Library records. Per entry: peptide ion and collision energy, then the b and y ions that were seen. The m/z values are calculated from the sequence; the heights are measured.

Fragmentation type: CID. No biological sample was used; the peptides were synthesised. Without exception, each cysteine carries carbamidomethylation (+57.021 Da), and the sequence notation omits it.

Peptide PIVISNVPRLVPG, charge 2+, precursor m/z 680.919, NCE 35
- 211.14	10 <b2>
- 310.21	30 <b3>
- 423.30	20 <b4>
- 488.80	30 <b9++>
- 510.33	20 <b5>
- 541.35	10 <y5>
- 545.34	640 <b10++>
- 575.85	10 <y11++>
- 594.88	1000 <b11++>
- 624.37	40 <b6>
- 632.39	20 <y12++>
- 638.40	130 <y6>
- 643.40	220 <b12++>
- 723.44	70 <b7>
- 737.47	20 <y7>
- 851.51	20 <y8>
- 938.54	50 <y9>
- 1051.63	40 <y10>
- 1089.68	30 <b10>
- 1150.69	20 <y11>
- 1188.75	540 <b11>

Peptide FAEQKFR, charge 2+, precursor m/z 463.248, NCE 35
- 175.12	131 <y1>
- 219.11	488 <b2>
- 289.67	48 <y4++>
- 322.19	524 <y2>
- 348.16	190 <b3>
- 354.20	274 <y5++>
- 389.71	1000 <y6++>
- 450.28	345 <y3>
- 476.21	95 <b4>
- 578.34	774 <y4>
- 604.31	48 <b5>
- 707.38	833 <y5>
- 751.38	95 <b6>
- 778.42	143 <y6>

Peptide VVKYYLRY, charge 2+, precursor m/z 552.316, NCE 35
- 182.08	50 <y1>
- 199.14	50 <b2>
- 327.24	40 <b3>
- 338.18	50 <y2>
- 383.73	30 <b6++>
- 389.20	30 <y5++>
- 451.27	70 <y3>
- 453.25	1000 <y6++>
- 461.78	260 <b7++>
- 490.30	120 <b4>
- 502.78	170 <y7++>
- 614.33	310 <y4>
- 653.37	20 <b5>
- 766.45	30 <b6>
- 777.39	610 <y5>
- 905.49	250 <y6>
- 922.55	50 <b7>

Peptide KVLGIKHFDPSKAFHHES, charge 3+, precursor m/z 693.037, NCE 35
- 228.17	10 <b2>
- 235.09	10 <y2>
- 341.25	20 <b3>
- 372.15	100 <y3>
- 388.76	10 <b7++>
- 428.21	20 <y7++>
- 462.29	30 <b8++>
- 471.73	20 <y8++>
- 509.21	50 <y4>
- 511.36	290 <b5>
- 520.25	1000 <y9++>
- 568.33	20 <b10++>
- 577.76	30 <y10++>
- 611.85	50 <b11++>
- 639.46	90 <b6>
- 651.30	110 <y11++>
- 656.28	60 <y5>
- 675.90	210 <b12++>
- 711.42	40 <b13++>
- 719.83	120 <y12++>
- 727.32	80 <y6>
- 776.51	20 <b7>
- 783.88	50 <y13++>
- 784.95	80 <b14++>
- 840.42	40 <y14++>
- 853.48	270 <b15++>
- 855.41	40 <y7>
- 868.93	170 <y15++>
- 922.01	180 <b16++>
- 923.58	120 <b8>
- 925.47	440 <y16++>
- 942.44	30 <y8>
- 975.01	230 <y17++>
- 1038.61	450 <b9>
- 1039.50	550 <y9>
- 1154.52	20 <y10>

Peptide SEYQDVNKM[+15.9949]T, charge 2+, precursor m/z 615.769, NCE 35
- 267.10	80 <y2>
- 395.20	80 <y3>
- 482.72	80 <b8++>
- 508.20	320 <b4>
- 509.24	240 <y4>
- 556.24	1000 <b9++>
- 572.25	40 <y9++>
- 608.31	200 <y5>
- 722.30	200 <b6>
- 723.33	160 <y6>
- 836.34	120 <b7>
- 851.39	80 <y7>
- 964.44	360 <b8>
- 1014.46	80 <y8>

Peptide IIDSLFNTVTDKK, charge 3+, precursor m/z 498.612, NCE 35
- 227.18	80 <b2>
- 275.21	20 <y2>
- 476.76	20 <y8++>
- 576.82	40 <y10++>
- 634.33	1000 <y11++>
- 691.40	160 <y6>

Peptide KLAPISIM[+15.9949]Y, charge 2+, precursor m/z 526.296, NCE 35
- 182.08	180 <y1>
- 242.19	50 <b2>
- 313.22	640 <b3>
- 329.12	700 <y2>
- 362.24	20 <b7++>
- 410.28	20 <b4>
- 435.76	500 <b8++>
- 442.20	110 <y3>
- 610.39	120 <b6>
- 642.32	20 <y5>
- 723.48	610 <b7>
- 739.37	1000 <y6>
- 810.41	120 <y7>
- 870.51	540 <b8>